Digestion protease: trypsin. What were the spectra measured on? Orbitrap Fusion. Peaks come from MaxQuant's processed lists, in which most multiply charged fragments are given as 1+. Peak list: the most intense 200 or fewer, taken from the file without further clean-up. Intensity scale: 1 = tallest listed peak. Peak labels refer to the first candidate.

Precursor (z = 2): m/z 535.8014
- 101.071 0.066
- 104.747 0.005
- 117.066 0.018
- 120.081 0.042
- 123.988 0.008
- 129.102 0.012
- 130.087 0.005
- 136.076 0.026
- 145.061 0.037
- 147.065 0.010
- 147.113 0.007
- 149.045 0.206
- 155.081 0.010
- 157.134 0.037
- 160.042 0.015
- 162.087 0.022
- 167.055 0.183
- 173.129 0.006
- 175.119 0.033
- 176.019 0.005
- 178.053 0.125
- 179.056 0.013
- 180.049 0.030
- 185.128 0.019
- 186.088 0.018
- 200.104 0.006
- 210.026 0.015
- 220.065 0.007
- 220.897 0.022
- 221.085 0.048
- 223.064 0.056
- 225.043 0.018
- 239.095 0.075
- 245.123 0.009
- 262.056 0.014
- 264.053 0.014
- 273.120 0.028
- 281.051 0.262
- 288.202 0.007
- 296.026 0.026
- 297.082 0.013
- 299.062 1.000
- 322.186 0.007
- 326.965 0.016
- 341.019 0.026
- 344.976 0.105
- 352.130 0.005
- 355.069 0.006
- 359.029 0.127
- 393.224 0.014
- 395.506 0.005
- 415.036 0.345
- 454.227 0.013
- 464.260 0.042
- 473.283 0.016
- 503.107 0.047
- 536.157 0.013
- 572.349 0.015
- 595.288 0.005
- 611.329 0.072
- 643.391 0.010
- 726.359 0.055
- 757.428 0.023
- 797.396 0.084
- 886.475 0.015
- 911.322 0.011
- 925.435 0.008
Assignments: a2 = 157.134, y1 = 175.119, b2 = 185.128, y2 = 288.202, y4 = 473.283, y5 = 572.349, y6 = 643.391, y7 = 757.428, y8 = 886.475
Suggested sequence: ALENAVANLR (prob. 0.90)
Bonds covered: 7 of 9
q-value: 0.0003
Observed mass: 1069.588 Da
Order not shown by the fragments: A1-L2, A7-N8